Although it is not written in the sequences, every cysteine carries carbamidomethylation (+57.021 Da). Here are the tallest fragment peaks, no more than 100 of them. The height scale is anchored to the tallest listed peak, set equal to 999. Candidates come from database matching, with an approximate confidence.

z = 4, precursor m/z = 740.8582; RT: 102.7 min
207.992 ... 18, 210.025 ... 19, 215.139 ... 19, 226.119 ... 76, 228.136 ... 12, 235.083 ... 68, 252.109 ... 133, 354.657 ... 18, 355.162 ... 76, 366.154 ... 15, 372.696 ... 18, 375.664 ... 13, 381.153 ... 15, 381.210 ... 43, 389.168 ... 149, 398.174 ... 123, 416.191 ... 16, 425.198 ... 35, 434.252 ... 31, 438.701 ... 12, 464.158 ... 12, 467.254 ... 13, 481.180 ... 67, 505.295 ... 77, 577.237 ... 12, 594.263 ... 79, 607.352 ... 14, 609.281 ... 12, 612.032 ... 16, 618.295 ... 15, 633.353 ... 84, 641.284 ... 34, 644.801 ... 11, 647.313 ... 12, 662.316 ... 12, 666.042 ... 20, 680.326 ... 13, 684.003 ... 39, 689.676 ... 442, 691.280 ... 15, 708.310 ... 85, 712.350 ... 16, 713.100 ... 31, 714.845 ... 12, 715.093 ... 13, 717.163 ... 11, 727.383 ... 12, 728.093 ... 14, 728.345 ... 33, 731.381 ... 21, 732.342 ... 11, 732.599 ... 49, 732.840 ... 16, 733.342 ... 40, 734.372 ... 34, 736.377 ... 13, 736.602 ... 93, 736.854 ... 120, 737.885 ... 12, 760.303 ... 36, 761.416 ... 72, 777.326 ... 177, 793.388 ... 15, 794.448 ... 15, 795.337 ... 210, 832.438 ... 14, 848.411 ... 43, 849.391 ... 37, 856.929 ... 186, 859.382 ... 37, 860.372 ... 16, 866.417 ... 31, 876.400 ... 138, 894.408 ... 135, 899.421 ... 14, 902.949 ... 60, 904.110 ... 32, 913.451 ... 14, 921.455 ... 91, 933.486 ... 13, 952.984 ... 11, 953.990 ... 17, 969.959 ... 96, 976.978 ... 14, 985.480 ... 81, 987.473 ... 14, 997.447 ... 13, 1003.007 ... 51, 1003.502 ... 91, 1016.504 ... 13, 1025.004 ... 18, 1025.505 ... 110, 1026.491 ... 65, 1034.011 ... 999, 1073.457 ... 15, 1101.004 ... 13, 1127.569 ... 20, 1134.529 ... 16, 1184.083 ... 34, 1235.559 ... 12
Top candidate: NHNDLNSVPQEPYRFSETAQQAMRK (prob. 99%)
PTMs: none; Formula: C125H194N40O42S; Error: +1.4 ppm; Backbone bonds with an ion: 17 of 24; Protein match: Lysosomal alpha-glucosidase (Gaa, P70699); Organism: Mus musculus; Residues whose order the peaks leave open: P12-E17, M23-K25
Annotation: 434.252 y3 | 505.295 y4 | 633.353 y5 | 761.416 y6 | 381.210 y6^2+ | 832.438 y7 | 933.486 y8 | 467.254 y8^2+ | 856.929 y14^2+ | 921.455 y15^2+ | 985.480 y16^2+ | 1034.011 y17^2+ | 689.676 y17^3+ | 1184.083 y20^2+ | 712.350 y24^4+ | 252.109 b2 | 366.154 b3 | 481.180 b4 | 594.263 b5 | 708.310 b6 | 354.657 b6^2+ | 795.337 b7 | 398.174 b7^2+ | 894.408 b8 | 372.696 y6-17^2+ | 848.411 y14-17^2+ | 976.978 y16-17^2+ | 1025.004 y17-18^2+ | 1025.505 y17-17^2+ | 235.083 b2-17 | 464.158 b4-17 | 577.237 b5-17 | 691.280 b6-17 | 777.326 b7-18 | 389.168 b7-18^2+ | 876.400 b8-18 | 438.701 b8-18^2+ | 866.417 a8 | 736.602 precursor-17^4+ | 987.473 precursor^3+ | 226.119 internal PQ | 228.136 internal LN | 355.162 internal PQE | 736.854 precursor-17^4+ M+1

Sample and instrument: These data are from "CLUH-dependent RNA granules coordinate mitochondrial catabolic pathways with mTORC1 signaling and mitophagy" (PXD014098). The sample derives from Mus musculus. Digestion of the proteins employed trypsin. Precursors were fragmented using HCD; instrument: Q Exactive.